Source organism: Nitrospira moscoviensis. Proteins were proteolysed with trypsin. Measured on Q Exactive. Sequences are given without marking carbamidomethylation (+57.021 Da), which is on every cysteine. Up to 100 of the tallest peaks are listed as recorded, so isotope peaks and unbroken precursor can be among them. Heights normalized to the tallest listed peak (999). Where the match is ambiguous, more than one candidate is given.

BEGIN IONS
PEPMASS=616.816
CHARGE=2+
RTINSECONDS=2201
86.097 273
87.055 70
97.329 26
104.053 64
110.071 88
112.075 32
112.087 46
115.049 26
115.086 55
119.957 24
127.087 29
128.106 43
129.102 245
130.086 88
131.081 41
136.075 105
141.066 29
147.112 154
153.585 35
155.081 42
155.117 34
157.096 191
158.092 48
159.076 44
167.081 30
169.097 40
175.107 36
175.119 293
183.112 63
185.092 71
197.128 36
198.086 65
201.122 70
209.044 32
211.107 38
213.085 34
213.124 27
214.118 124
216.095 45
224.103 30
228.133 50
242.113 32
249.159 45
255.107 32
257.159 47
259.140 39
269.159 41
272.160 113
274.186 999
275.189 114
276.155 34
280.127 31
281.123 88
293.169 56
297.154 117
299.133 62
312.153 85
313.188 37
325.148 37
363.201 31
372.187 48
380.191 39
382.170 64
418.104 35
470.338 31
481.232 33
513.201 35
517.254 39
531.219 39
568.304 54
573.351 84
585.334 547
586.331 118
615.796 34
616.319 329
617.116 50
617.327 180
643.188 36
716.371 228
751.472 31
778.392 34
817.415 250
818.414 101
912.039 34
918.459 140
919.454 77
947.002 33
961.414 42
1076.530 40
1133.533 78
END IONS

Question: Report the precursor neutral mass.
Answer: Evaluating 2 × (m/z − 1.00728) gives 1231.617 Da.

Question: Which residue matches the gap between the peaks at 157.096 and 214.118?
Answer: The observed gap, 57.022, agrees with the residue mass of glycine (G), 57.021.

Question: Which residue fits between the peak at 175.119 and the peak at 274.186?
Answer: The gap comes to 99.067. The residue that fits is valine (V), residue mass 99.068.

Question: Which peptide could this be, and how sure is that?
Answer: {"VGGTTTMPVDVR": "near certain"}

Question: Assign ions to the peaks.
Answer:
ion	m/z
int. GG-CO	87.055
imm. M	104.053
imm. R-NH3	112.087
int. GG	115.049
a2	129.102
int. GT-CO	131.081
int. GT-H2O	141.066
b2	157.096
y1-NH3	158.092
int. GT	159.076
y1	175.119
int. PV	197.128
int. GGT-H2O	198.086
b3	214.118
int. GGT	216.095
y2-NH3	257.159
y2	274.186
y2+i	275.189
b4-H2O	297.154
int. PVD	312.153
y3-NH3	372.187
b6	517.254
y5-NH3	568.304
y5	585.334
y6	716.371
y7	817.415
y7+i	818.414
y8	918.459
y10	1076.530
y11	1133.533

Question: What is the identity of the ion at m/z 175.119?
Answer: The signal at m/z 175.119 corresponds to y1, namely the last residue (R), charge 1+.

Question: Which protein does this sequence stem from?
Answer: Sigma-54 dependent transcriptional regulator (atoC, A0A0K2GEN3), residues 268 to 279.

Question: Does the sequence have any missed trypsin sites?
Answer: It has none.

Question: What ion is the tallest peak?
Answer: The annotation at m/z 274.186 is y2, which stands for the last 2 residues (VR), charge 1+.